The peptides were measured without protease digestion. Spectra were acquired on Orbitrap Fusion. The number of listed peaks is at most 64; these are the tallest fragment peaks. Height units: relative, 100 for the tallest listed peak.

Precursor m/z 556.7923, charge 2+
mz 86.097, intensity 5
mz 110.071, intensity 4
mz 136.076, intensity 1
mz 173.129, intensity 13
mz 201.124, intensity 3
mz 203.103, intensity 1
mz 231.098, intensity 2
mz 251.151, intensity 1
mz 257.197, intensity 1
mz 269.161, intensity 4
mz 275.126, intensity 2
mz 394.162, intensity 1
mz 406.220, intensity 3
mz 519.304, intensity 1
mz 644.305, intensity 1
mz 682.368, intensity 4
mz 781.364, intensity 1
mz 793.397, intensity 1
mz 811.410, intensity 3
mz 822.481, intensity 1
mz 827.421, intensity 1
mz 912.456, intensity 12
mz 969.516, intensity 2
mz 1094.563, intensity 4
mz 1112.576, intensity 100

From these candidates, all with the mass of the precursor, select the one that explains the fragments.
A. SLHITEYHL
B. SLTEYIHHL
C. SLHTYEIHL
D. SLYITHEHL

SLTEYIHHL, option B. Counting the matched b and y ions gives 3 for A, 7 for B, 3 for C and 3 for D.

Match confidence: secure
Peak annotations:
86.097	immonium L/I
110.071	immonium H
136.076	immonium Y
173.129	a2
201.124	b2
251.151	y2-H2O
269.161	y2
394.162	internal TEY
406.220	y3
519.304	y4
682.368	y5
793.397	y6-H2O
811.410	y6
912.456	y7
1112.576	precursor